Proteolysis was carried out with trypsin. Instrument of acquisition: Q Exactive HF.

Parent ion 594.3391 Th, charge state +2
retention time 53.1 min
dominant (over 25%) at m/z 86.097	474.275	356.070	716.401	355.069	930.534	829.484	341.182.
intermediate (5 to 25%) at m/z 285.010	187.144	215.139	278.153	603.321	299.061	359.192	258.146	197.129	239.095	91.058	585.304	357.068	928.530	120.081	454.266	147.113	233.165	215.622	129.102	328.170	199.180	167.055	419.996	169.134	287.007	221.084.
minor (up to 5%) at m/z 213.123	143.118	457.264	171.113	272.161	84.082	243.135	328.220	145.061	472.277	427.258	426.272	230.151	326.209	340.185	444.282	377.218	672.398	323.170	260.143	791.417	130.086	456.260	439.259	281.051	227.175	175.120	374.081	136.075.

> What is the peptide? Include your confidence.
SGITLLEPVMK
Reliability: secure, 99%
Close rivals: none

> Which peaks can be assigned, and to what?
84.08 → imm. K-NH3
86.10 → imm. L/I
129.10 → y1-H2O
130.09 → y1-NH3
143.12 → int(GI-CO)
145.06 → b2
147.11 → y1
169.13 → int(PV-CO)
171.11 → int(GI)
187.14 → int(IT-CO)
197.13 → int(PV)
199.18 → int(LL-CO)
215.14 → int(IT)
227.18 → int(LL)
230.15 → a3
243.14 → int(LE)
258.15 → b3
260.14 → y2-H2O
272.16 → int(GIT)
278.15 → y2
328.17 → int(PVM)
328.22 → int(ITL)
340.19 → int(LEP)
341.18 → b4-H2O
359.19 → b4
377.22 → y3
439.26 → int(LEPV)
444.28 → a5
454.27 → b5-H2O
456.26 → y4-H2O
457.26 → int(TLLE)
472.28 → b5
474.28 → y4
585.30 → y5-H2O
603.32 → y5
716.40 → y6
829.48 → y7
930.53 → y8

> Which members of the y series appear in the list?
y1, y2, y3, y4, y5, y6, y7 and y8.